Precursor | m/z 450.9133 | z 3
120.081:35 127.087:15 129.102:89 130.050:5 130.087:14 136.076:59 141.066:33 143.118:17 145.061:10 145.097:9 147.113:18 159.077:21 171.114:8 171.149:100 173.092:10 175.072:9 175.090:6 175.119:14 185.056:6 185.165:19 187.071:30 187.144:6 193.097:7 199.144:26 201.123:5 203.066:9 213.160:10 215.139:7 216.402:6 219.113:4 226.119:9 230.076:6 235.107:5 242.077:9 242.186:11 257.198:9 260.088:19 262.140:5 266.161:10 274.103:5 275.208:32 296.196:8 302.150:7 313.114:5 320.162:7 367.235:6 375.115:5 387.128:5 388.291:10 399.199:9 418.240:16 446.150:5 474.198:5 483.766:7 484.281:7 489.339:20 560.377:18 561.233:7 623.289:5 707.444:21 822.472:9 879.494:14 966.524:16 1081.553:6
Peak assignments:
147.113: y(1) +K
275.208: y(2) +K
388.291: y(3) +I
489.339: y(4) +T
560.377: y(5) +A
707.444: y(6) +F
822.472: y(7) +D
879.494: y(8) +G
966.524: y(9) +S
483.766: y(9) 2+
1081.553: y(10) +D
199.144: b(2) +VV
129.102: y(1)-H2O
130.087: y(1)-NH3
257.198: y(2)-H2O
171.149: a(2)
242.186: a(3)
242.077: internal DSG-H2O
260.088: internal DSG
274.103: internal ADS
302.150: internal FAT-H2O
320.162: internal FAT
375.115: internal DSGD
120.081: imm F
Candidate peptides:
#1 VVADSGDFATIKK | very strong
Calculated monoisotopic mass: 1349.7191 Da; Precursor mass error: -0.7 ppm; Protein match: Transaldolase (AA0117_g5183, A0A177DIQ1); Position in protein: 15-27

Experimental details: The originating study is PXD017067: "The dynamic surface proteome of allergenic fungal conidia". Recorded for this sample: organism: Alternaria alternata; material: resting conidia. Peptides were produced with trypsin as the protease. MS instrument: Q Exactive.